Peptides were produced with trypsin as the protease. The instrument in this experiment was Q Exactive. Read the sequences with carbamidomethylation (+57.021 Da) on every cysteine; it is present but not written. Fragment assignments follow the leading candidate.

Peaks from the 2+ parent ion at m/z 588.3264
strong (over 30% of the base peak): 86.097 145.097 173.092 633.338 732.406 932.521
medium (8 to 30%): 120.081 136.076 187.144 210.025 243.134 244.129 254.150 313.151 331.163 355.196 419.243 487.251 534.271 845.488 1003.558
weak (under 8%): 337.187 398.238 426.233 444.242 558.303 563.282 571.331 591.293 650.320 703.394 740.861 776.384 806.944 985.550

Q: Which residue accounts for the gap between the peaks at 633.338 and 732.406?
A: The gap comes to 99.068. The residue that fits is valine (V), residue mass 99.068.

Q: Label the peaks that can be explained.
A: y3 +MIR (419.24) | y4 +D (534.27) | y5 +V (633.34) | y6 +V (732.41) | y7 +I (845.49) | y8 +S (932.52) | y9 +A (1003.56) | b2 +TA (173.09) | b3 +A (244.13) | b4 +S (331.16) | b5 +I (444.24) | y9-H2O (985.55) | b4-H2O (313.15) | b5-H2O (426.23) | a2 (145.10) | immonium L/I (86.10)

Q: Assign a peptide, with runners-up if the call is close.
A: TAASIVVDMIR
Est. probability: 99%

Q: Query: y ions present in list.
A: y3, y4, y5, y6, y7, y8 and y9.

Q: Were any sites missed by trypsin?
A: It has none.

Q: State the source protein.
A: RuvB-like 1 (ruvb-1, O17607), residues 66 to 76.

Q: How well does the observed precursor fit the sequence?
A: The calculated m/z equals 588.3263; accordingly, the error equals +0.2 ppm.